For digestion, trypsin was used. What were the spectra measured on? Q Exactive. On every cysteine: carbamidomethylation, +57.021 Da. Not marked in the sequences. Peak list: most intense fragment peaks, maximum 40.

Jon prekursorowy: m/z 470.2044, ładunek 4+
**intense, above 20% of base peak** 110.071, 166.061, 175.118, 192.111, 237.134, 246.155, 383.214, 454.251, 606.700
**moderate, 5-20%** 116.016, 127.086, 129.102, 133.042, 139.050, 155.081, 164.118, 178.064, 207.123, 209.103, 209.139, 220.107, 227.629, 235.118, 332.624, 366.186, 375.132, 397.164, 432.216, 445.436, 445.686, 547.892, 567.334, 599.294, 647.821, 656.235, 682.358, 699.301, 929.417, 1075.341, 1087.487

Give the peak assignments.
175.12 (y1), 246.16 (y2), 383.21 (y3), 192.11 (y3²⁺), 454.25 (y4), 227.63 (y4²⁺), 567.33 (y5), 682.36 (y6), 929.42 (y8), 1087.49 (y10), 547.89 (y14³⁺), 445.44 (y15⁴⁺), 237.13 (b2), 397.16 (b3), 656.24 (b11²⁺), 366.19 (y3-NH3), 209.14 (a2), 207.12 (internal PH-CO), 209.10 (internal AH), 235.12 (internal PH), 110.07 (Imm-H), 133.04 (Imm-C(cam)), 445.69 (y15⁴⁺ isotope)

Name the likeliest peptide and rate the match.
VHCCPHGTSCDLAHAR (confidence 99%)